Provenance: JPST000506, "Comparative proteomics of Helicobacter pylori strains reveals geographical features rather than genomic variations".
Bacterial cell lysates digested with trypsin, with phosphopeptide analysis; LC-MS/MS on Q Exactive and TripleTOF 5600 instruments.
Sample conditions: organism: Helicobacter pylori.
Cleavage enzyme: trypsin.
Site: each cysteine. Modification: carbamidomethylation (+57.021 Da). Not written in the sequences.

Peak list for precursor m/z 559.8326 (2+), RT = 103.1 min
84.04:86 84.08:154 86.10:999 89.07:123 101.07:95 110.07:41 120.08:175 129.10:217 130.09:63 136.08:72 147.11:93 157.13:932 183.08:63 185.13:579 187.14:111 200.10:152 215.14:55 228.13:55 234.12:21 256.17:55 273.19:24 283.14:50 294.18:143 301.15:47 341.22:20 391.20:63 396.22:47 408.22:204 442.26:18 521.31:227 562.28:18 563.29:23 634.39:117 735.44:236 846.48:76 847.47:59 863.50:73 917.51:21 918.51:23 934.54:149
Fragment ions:
86.10	imm(L/I)
157.13	a2
185.13	b2
735.44	y6
521.31	y4
129.10	y1-H2O
408.22	y3
120.08	imm(F)
84.08	imm(K-NH3)
200.10	internal AQ
934.54	y8
294.18	y2
634.39	y5
187.14	internal TI-CO
101.07	imm(Q)
147.11	y1
84.04	imm(Q-NH3)
863.50	y7
391.20	y3-NH3
130.09	y1-NH3
215.14	internal TI
256.17	b3
228.13	internal LN
283.14	internal AQT-H2O
301.15	internal AQT
918.51	y8-NH3 M+1
917.51	y8-NH3
341.22	internal ILN
442.26	internal TILN
Likeliest peptide: ALAQTILNFK - almost certain, 99%
Theoretical neutral mass: 1117.6495 Da
Mass error: +1.0 ppm
Residues whose order the peaks leave open: A1-L2